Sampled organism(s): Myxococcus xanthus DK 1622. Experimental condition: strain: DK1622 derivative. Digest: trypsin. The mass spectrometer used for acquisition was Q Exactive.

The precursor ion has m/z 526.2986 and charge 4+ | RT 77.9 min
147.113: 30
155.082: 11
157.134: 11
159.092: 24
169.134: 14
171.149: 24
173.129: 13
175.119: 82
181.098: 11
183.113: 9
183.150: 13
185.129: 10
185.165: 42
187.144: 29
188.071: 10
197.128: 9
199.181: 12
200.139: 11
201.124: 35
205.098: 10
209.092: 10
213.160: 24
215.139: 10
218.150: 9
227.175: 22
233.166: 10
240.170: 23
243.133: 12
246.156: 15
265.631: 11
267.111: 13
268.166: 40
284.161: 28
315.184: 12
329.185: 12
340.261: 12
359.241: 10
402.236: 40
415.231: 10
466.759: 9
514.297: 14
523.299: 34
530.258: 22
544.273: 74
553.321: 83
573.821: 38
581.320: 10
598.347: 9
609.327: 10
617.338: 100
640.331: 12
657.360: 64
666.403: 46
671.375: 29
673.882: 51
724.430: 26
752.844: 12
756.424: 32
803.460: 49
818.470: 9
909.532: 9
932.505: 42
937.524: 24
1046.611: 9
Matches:
  SAKQEIVLSTLEHLGHLAR (prob. 0.99)
PTMs: none
Mass error: +0.4 ppm
Backbone bonds with an ion: 14 of 18
From protein: 23S rRNA (Uracil-5-)-methyltransferase RumA (rumA, Q1D5V4)
Protein positions: 93-111
Species: Myxococcus xanthus
Residues the ladder does not order: S1-Q4, G15-H16
Annotation: y1 at 175.119 | y2 at 246.156 | y3 at 359.241 | y5 at 553.321 | y6 at 666.403 | y7 at 803.460 | y7 2+ at 402.236 | y8 at 932.505 | y8 2+ at 466.759 | y9 2+ at 523.299 | y10 2+ at 573.821 | y11 2+ at 617.338 | y12 2+ at 673.882 | b4 at 415.231 | b5 at 544.273 | b6 at 657.360 | b6 2+ at 329.185 | b7 at 756.424 | y9-H2O 2+ at 514.297 | b6-NH3 at 640.331 | internal LA-CO at 157.134 | internal LS-CO at 173.129 | internal LS-H2O at 183.113 | internal LA at 185.129 | internal IV-CO at 185.165 | internal TL-CO at 187.144 | internal TL-H2O at 197.128 | internal AK at 200.139 | internal LS at 201.124 | internal IV at 213.160 | internal TL at 215.139 | internal EI at 243.133 | internal EH at 267.111